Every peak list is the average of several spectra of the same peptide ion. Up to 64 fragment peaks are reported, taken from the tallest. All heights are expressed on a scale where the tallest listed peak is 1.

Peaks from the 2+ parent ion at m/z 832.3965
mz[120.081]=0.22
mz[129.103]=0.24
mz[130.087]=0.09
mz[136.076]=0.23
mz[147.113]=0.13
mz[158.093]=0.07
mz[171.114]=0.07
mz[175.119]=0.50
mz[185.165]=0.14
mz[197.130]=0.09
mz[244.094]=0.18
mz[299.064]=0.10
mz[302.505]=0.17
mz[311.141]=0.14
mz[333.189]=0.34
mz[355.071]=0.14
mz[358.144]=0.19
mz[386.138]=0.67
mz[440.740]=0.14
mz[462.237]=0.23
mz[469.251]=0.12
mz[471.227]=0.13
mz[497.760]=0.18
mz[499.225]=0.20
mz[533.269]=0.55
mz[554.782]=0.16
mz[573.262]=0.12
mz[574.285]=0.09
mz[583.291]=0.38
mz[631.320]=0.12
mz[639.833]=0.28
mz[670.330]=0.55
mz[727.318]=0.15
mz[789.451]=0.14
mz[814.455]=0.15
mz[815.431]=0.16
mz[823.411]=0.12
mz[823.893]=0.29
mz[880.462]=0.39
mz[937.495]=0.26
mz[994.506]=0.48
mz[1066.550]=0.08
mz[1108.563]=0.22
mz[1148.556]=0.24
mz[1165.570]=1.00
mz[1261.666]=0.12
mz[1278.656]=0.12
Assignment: C[+39.9949]EIIGNGGPLHAESAR
Estimated confidence: secure, 99%
Backbone bonds with an ion: 11 of 15 | Order not fixed by the main ion series: C1-I3, P9-L10, S14-A15
What each peak is:
mz[120.081]=0.22 none
mz[129.103]=0.24 none
mz[130.087]=0.09 none
mz[136.076]=0.23 none
mz[147.113]=0.13 none
mz[158.093]=0.07 y1-NH3
mz[171.114]=0.07 int(IG)
mz[175.119]=0.50 y1
mz[185.165]=0.14 none
mz[197.130]=0.09 none
mz[244.094]=0.18 none
mz[299.064]=0.10 none
mz[302.505]=0.17 none
mz[311.141]=0.14 none
mz[333.189]=0.34 y3
mz[355.071]=0.14 none
mz[358.144]=0.19 a3
mz[386.138]=0.67 b3
mz[440.740]=0.14 y8++
mz[462.237]=0.23 y4
mz[469.251]=0.12 y9++
mz[471.227]=0.13 a4
mz[497.760]=0.18 y10++
mz[499.225]=0.20 b4
mz[533.269]=0.55 y5
mz[554.782]=0.16 y11++
mz[573.262]=0.12 none
mz[574.285]=0.09 y12-H2O++
mz[583.291]=0.38 y12++
mz[631.320]=0.12 y13-NH3++
mz[639.833]=0.28 y13++
mz[670.330]=0.55 y6
mz[727.318]=0.15 b7
mz[789.451]=0.14 none
mz[814.455]=0.15 none
mz[815.431]=0.16 none
mz[823.411]=0.12 precursor-H2O++
mz[823.893]=0.29 precursor-NH3++
mz[880.462]=0.39 y8
mz[937.495]=0.26 y9
mz[994.506]=0.48 none
mz[1066.550]=0.08 none
mz[1108.563]=0.22 y11
mz[1148.556]=0.24 y12-NH3
mz[1165.570]=1.00 y12
mz[1261.666]=0.12 y13-NH3
mz[1278.656]=0.12 y13

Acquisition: The biological source of the sample is Escherichia coli. Acquired with HCD fragmentation.